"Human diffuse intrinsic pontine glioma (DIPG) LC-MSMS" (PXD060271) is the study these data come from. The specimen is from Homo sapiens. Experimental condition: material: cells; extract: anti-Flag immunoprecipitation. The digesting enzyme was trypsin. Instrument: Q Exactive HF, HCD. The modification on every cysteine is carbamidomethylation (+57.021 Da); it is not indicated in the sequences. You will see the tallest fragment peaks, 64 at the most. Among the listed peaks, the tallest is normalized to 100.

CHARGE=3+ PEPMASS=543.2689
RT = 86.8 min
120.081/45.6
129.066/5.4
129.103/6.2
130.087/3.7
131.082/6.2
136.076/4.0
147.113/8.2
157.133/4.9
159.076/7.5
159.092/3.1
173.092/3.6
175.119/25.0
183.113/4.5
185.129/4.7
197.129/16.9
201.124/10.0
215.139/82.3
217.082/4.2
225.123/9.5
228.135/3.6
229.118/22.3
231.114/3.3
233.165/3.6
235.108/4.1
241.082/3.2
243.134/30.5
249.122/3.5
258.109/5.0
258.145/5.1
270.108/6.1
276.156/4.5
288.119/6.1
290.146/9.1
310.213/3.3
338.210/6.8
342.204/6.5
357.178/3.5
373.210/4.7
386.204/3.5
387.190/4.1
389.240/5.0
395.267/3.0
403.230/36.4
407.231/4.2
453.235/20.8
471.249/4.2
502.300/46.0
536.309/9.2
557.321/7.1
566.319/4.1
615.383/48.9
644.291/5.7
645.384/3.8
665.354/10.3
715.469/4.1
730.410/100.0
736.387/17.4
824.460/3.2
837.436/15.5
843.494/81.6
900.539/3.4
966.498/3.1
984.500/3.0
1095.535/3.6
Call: ASEVQEFTAEFLEK
Confidence: 99%
Calculated mass: 1626.7777 Da
Matched intensity: 21%
Cleavages seen: 11 of 13
Protein's organism: Homo sapiens
Order taken from the database: A1-S2, Q5-E6
Identified fragments: 147.113 -> y1 | 276.156 -> y2 | 389.240 -> y3 | 536.309 -> y4 | 665.354 -> y5 | 736.387 -> y6 | 837.436 -> y7 | 984.500 -> y8 | 159.076 -> b2 | 288.119 -> b3 | 387.190 -> b4 | 644.291 -> b6 | 129.103 -> y1-H2O | 130.087 -> y1-NH3 | 258.145 -> y2-H2O | 966.498 -> y8-H2O | 1095.535 -> y9-H2O | 270.108 -> b3-H2O | 131.082 -> a2 | 357.178 -> internal EVQ | 120.081 -> imm(F)